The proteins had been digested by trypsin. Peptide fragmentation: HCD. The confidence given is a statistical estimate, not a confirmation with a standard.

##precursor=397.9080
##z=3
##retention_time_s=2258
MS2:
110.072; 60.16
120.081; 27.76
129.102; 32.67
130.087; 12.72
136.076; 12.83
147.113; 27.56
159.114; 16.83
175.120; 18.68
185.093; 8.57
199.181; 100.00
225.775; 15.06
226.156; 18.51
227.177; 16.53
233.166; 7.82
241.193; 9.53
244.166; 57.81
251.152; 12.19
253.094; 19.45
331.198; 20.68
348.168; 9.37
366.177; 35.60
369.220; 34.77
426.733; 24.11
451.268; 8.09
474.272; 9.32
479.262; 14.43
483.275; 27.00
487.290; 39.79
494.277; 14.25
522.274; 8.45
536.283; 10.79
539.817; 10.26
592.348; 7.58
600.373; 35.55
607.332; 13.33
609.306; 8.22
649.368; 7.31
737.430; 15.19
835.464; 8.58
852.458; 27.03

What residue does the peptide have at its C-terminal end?
Lysine [K].

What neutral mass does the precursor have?
Mass (neutral) 1190.702 Da, computed as (m/z − 1.00728) × 3.

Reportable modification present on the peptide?
Modifications to report: none.

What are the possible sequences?
* ILLDHLGVSPK, 0.99

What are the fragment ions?
110.072 [Imm-H] | 129.102 [y1-H2O] | 130.087 [y1-NH3] | 147.113 [y1] | 185.093 [SP internal] | 199.181 [a2] | 226.156 [y2-H2O] | 227.177 [b2] | 244.166 [y2] | 251.152 [HL internal] | 253.094 [DH internal] | 331.198 [y3] | 366.177 [LDH internal] | 369.220 [y7(2+)] | 426.733 [y8(2+)] | 474.272 [y9-H2O(2+)] | 479.262 [LLDH internal] | 483.275 [y9(2+)] | 487.290 [y5] | 539.817 [y10(2+)] | 592.348 [b5] | 600.373 [y6] | 737.430 [y7] | 852.458 [y8]

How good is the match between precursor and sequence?
Against the calculated m/z of 397.9080, the error is -0.1 ppm.

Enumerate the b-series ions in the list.
b2 and b5.